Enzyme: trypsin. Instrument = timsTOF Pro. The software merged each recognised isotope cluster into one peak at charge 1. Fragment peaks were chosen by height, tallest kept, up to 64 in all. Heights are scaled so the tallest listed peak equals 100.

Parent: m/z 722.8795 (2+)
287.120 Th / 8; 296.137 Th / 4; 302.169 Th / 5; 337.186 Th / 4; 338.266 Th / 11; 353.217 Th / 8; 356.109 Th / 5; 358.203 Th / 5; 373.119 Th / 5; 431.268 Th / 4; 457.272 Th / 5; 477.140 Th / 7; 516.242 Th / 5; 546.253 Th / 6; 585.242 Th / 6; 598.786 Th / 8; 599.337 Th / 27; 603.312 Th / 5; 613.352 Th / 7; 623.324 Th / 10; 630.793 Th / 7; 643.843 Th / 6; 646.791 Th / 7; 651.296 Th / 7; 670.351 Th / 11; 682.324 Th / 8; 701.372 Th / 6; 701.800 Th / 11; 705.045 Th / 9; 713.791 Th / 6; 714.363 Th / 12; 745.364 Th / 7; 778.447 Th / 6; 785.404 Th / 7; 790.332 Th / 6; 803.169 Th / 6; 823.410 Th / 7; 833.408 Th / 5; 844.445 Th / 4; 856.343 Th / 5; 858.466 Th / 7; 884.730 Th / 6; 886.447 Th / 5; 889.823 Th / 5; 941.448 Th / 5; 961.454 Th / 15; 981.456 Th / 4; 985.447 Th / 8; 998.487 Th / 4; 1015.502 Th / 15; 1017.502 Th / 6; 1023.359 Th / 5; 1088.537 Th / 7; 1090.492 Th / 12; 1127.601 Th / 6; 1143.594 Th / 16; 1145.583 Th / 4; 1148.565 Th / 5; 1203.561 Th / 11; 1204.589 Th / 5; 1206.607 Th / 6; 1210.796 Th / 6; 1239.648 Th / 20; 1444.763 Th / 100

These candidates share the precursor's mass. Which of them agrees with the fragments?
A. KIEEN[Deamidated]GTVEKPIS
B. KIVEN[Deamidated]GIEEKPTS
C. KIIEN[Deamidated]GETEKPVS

Best fit: C
Count the b and y ions that match: 2 for A, 2 for B and 10 for C.

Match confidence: 99%
Fragment matches: 599.337 (b5), 1143.594 (b10), 961.454 (y9), 1015.502 (b9), 714.363 (precursor-NH3^2+), 1090.492 (y10), 1203.561 (y11), 670.351 (b12^2+), 785.404 (b7), 886.447 (b8), 302.169 (y3), 998.487 (b9-NH3)